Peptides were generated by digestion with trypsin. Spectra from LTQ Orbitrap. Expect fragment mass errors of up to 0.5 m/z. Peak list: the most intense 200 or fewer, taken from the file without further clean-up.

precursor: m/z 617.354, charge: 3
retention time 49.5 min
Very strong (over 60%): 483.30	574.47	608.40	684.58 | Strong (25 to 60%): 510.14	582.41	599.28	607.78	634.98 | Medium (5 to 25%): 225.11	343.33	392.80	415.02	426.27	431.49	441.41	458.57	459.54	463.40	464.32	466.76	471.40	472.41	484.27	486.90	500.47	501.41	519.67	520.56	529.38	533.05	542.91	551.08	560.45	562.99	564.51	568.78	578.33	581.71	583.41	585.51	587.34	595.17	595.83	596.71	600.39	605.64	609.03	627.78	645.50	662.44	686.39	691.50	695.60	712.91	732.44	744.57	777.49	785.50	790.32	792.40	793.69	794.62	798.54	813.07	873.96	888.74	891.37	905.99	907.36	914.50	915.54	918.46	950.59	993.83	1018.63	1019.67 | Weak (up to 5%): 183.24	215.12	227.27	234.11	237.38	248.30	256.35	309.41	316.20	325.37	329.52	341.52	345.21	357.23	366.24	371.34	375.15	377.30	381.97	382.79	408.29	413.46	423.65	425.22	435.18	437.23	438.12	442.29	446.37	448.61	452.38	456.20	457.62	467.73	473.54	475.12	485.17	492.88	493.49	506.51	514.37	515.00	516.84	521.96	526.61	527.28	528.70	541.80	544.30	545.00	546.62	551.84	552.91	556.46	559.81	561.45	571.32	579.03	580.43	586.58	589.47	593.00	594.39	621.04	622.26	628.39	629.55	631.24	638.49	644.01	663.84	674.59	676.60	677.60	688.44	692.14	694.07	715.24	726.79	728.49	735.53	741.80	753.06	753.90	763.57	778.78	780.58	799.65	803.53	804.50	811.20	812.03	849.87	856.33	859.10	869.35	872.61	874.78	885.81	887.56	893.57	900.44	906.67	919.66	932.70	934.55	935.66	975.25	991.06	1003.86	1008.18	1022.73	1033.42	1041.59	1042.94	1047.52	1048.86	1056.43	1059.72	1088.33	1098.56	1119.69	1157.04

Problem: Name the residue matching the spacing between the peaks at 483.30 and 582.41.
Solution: Observed difference: 99.11. Matching residue: valine (V). Residue mass: 99.07.

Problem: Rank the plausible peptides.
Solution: LDK[+6.0201]SQIHDIVLVGGSTR[+6.0201] (99%)

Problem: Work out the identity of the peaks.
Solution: b7++ = 415.02, y4 = 426.27, y5 = 483.30, y5 M+1 = 484.27, b5-H2O = 560.45, b5-H2O M+1 = 561.45, b5 or b10++ = 578.33, y6 = 582.41, y6 M+1 = 583.41, b11++ = 634.98, b12++ = 684.58, b6 = 691.50, y7 = 695.60, b13++ = 712.91, b14-H2O++ = 732.44, y14++ = 744.57, y8-NH3 = 777.49, y10 = 1022.73

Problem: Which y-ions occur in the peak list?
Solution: y4, y5, y6, y7, y10 and y14.